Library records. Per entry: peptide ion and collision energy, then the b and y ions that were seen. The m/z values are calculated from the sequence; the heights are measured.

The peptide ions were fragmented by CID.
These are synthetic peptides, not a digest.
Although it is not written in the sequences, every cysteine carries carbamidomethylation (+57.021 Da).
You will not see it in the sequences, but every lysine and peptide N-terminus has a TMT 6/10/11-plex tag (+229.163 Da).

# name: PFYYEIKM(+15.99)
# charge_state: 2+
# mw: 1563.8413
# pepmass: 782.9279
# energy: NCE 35
[474.291,9] b2
[523.311,10] y2
[636.395,13] y3
[637.355,19] b3
[700.405,100] b7++
[765.438,10] y4
[800.418,9] b4
[928.501,14] y5
[929.461,29] b5
[1042.545,13] b6
[1091.564,9] y6
[1238.633,1] y7
//

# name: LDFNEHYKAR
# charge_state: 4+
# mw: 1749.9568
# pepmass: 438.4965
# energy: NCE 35
[175.119,4] y1
[246.156,2] y2
[302.211,41] y3++
[343.254,5] b1
[344.864,3] y6+++
[382.879,11] y7+++
[383.742,89] y4++
[431.902,96] y8+++
[452.272,77] y5++
[458.281,100] b2
[493.251,12] b6++
[502.610,9] b8+++
[516.793,32] y6++
[526.289,11] b9+++
[573.815,25] y7++
[574.782,6] b7++
[605.350,17] b3
[647.349,1] y8++
[704.862,4] y9++
[719.393,14] b4
[848.435,10] b5
//

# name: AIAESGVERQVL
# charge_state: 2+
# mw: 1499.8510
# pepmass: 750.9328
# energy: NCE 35
[231.170,1] y2
[301.207,44] b1
[414.291,42] b2
[485.328,30] b3
[515.330,41] y4
[571.822,71] b9++
[614.371,66] b4
[635.851,82] b10++
[644.373,17] y5
[685.385,100] b11++
[701.403,29] b5
[743.441,4] y6
[758.425,25] b6
[800.462,18] y7
[857.493,52] b7
[887.495,93] y8
[986.536,55] b8
[1016.537,29] y9
[1087.574,86] y10
[1142.637,3] b9
[1200.658,59] y11
[1270.695,1] b10
[1369.764,1] b11
//

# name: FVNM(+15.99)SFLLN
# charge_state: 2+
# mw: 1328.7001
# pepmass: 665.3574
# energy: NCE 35
[246.145,18] y2
[359.229,12] y3
[476.307,12] b2
[590.350,12] b3
[824.417,6] b5
[854.408,6] y7
[971.486,65] b6
[1084.570,100] b7
[1197.654,12] b8
//

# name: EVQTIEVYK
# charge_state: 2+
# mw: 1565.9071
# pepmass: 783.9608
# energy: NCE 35
[359.213,60] b1
[376.276,38] y1
[458.281,48] b2
[539.339,86] y2
[586.340,55] b3
[638.407,75] y3
[687.387,60] b4
[767.450,100] y4
[800.472,43] b5
[880.534,52] y5
[929.514,94] b6
[981.582,68] y6
[1028.583,68] b7
[1109.640,63] y7
[1191.646,34] b8
[1208.709,61] y8
//

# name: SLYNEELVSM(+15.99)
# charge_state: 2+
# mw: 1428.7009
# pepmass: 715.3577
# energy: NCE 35
[253.085,31] y2
[352.154,8] y3
[430.286,1] b2
[465.238,5] y4
[593.350,2] b3
[594.280,2] y5
[836.435,3] b5
[837.366,2] y7
[965.478,10] b6
[1078.562,24] b7
[1177.630,100] b8
[1264.662,14] b9
//

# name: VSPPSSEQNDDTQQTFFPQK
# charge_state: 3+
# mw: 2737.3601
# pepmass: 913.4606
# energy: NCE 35
[301.197,5] y3++
[329.239,6] b1
[374.731,4] y4++
[376.276,17] y1
[416.271,18] b2
[448.266,1] y5++
[504.334,3] y2
[562.819,5] y7++
[601.387,100] y3
[626.848,3] y8++
[677.372,3] y9++
[697.408,7] b5
[734.885,5] y10++
[748.456,57] y4
[784.440,7] b6
[792.399,2] y11++
[849.420,18] y12++
[895.524,38] y5
[977.971,4] y14++
[996.572,19] y6
[1021.487,1] y15++
[1041.541,10] b8
[1113.529,2] y17++
[1124.630,5] y7
[1155.584,4] b9
[1162.056,3] y18++
[1205.572,2] y19++
[1252.689,3] y8
[1270.611,4] b10
[1385.638,4] b11
[1468.763,2] y10
[1486.686,4] b12
[1614.745,4] b13
//

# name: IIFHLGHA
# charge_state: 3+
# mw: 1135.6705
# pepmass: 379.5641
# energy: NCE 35
[227.114,10] y2
[267.643,35] y5++
[284.135,17] y3
[341.177,100] y6++
[343.254,7] b1
[397.219,43] y4
[397.719,11] y7++
[427.279,9] b5++
[455.789,7] b6++
[456.338,47] b2
[524.319,51] b7++
[534.278,21] y5
[603.407,56] b3
[681.347,2] y6
[740.466,3] b4
[853.550,2] b5
[910.571,2] b6
//

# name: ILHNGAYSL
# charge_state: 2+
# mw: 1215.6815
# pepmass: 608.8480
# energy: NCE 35
[219.134,2] y2
[343.254,6] b1
[354.224,8] b4++
[382.197,37] y3
[418.253,78] b6++
[437.725,3] y8++
[453.234,4] y4
[456.338,6] b2
[499.785,100] b7++
[510.256,3] y5
[543.301,63] b8++
[593.397,24] b3
[624.299,2] y6
[707.440,8] b4
[761.358,4] y7
[764.462,4] b5
[835.499,22] b6
[874.442,5] y8
[998.562,3] b7
//

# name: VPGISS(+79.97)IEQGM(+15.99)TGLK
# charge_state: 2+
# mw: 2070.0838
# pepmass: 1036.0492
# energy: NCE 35
[329.239,18] b1
[376.276,34] y1
[426.291,1] b2
[483.313,4] b3
[489.360,8] y2
[490.276,3] y7++
[546.381,7] y3
[596.397,9] b4
[611.339,2] y9++
[647.429,7] y4
[683.429,6] b5
[694.838,3] y10++
[738.354,4] y11++
[794.464,8] y5
[823.407,23] y13++
[850.427,3] b6
[851.486,9] y6
[871.933,20] y14++
[963.511,19] b7
[979.544,100] y7
[1092.554,7] b8
[1108.587,9] y8
[1220.613,7] b9
[1221.671,10] y9
[1277.634,3] b10
[1388.669,4] y10
[1424.669,2] b11
[1475.701,5] y11
[1525.717,1] b12
[1582.739,5] b13
[1588.786,1] y12
[1645.807,15] y13
[1695.823,5] b14
[1742.860,14] y14
//